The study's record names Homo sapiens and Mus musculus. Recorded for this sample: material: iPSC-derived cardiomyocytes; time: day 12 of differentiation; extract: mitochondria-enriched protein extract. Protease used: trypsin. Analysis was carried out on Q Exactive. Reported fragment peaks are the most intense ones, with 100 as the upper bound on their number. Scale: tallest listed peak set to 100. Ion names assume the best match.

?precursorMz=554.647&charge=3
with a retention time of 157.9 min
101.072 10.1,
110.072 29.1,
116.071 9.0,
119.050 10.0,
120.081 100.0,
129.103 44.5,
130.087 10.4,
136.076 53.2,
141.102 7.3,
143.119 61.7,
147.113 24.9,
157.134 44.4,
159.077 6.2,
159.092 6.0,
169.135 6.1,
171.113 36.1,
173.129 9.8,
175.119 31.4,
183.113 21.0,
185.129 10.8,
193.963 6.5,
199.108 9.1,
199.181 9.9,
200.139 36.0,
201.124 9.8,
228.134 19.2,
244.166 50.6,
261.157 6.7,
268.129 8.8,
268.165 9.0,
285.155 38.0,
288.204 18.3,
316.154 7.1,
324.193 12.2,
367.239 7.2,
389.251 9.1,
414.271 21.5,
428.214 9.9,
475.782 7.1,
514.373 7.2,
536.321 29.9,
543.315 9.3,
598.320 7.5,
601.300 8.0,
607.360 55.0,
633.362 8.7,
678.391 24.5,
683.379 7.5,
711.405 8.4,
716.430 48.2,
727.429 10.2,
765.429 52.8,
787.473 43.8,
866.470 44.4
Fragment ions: {"y1 +R": 175.12, "y2 +L": 288.20, "y3 +T": 389.25, "y4 +F": 536.32, "y5 +A": 607.36, "y6 +A": 678.39, "y7 +S": 765.43, "y8 +T": 866.47, "b2 +GL": 171.11, "b3 +N": 285.16, "b7": 683.38, "b3-17": 268.13, "a2": 143.12, "internal-SA": 159.08, "internal-SI-28": 173.13, "internal-SI-18": 183.11, "internal-PT": 199.11, "internal-LN-28": 200.14, "internal-SI": 201.12, "internal-LN": 228.13, "imm(F)": 120.08}
Proposed sequence: GLNLPTSITSAAFTLR
Estimated confidence: 0.99
Modified residues: none
Formula: C74H124N20O23
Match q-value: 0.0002
Order taken from the database: G1-L2, L4-S7